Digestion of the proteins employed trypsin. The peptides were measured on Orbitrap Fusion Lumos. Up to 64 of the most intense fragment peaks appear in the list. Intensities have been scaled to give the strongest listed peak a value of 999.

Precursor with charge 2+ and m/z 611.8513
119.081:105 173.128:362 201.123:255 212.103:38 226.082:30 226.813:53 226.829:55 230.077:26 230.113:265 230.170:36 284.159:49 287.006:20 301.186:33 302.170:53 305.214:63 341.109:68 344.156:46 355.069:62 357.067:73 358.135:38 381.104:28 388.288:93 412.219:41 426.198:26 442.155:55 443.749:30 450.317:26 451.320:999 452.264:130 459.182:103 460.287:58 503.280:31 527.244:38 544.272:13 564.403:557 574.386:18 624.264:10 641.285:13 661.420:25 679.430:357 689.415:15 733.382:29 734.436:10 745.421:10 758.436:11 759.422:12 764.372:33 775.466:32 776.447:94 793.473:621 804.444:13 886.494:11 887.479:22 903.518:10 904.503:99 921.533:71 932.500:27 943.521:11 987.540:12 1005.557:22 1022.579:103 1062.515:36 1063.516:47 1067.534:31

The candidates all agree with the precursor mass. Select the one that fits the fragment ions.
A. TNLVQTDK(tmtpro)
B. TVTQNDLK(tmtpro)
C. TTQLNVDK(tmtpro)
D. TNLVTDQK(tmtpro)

The answer is TVTQNDLK(tmtpro), option B. Matched fragment ions of the b and y series: 1 for A, 9 for B, 1 for C and 1 for D.

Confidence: 0.99
Interpreted peaks: 451.320 (y1), 793.473 (y4), 564.403 (y2), 173.128 (a2), 679.430 (y3), 230.113 (internal-TQ), 201.123 (b2), 452.264 (y5-H2O^2+), 459.182 (internal-TQND), 1022.579 (y6), 904.503 (y5-NH3), 776.447 (y4-NH3), 921.533 (y5), 305.214 (intact tag), 302.170 (b3), 284.159 (b3-H2O), 344.156 (internal-TQN), 412.219 (b4-H2O), 212.103 (internal-TQ-H2O), 358.135 (internal-QND), 527.244 (b5-NH3), 775.466 (y4-H2O), 503.280 (y6-NH3^2+), 230.077 (internal-ND), 661.420 (y3-H2O), 1005.557 (y6-NH3), 544.272 (b5), 641.285 (b6-H2O), 903.518 (y5-H2O)